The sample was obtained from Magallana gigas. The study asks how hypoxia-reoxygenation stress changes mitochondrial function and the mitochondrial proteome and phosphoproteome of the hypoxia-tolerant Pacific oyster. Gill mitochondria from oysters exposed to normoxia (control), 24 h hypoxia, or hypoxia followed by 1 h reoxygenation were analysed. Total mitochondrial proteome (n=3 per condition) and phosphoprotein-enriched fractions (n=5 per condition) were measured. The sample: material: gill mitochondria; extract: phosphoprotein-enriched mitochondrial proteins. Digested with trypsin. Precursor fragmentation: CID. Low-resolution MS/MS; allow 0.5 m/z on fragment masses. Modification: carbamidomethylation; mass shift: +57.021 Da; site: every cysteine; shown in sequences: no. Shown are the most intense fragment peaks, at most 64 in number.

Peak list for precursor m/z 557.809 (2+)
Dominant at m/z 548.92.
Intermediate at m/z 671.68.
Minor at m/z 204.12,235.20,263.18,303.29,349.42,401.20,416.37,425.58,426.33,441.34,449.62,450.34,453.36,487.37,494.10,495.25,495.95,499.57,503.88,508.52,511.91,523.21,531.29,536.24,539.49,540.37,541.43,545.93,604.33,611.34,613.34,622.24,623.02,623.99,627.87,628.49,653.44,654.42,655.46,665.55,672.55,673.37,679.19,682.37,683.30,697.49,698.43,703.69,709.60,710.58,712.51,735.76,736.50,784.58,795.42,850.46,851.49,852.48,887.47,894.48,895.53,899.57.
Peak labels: 303.29 y3 +VGK; 416.37 y4 +L; 487.37 y5 +A; 697.49 y7 +PL; 401.20 b4-17; 611.34 b6-17; 682.37 b7-17; 795.42 b8-17; 894.48 b9-17; 548.92 p-18^2+; 683.30 b7-17 isotope; 698.43 y7 isotope; 895.53 b9-17 isotope
Shortlist: {"QSDSPLALVGK": "99%"}
Theoretical neutral mass: 1113.6030 Da
Intensity explained: 49%
Bond coverage: 4 of 10
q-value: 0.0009
Precursor neutral mass: 1113.603 Da
Order not fixed by the main ion series: Q1-S4, P5-L6, V9-K11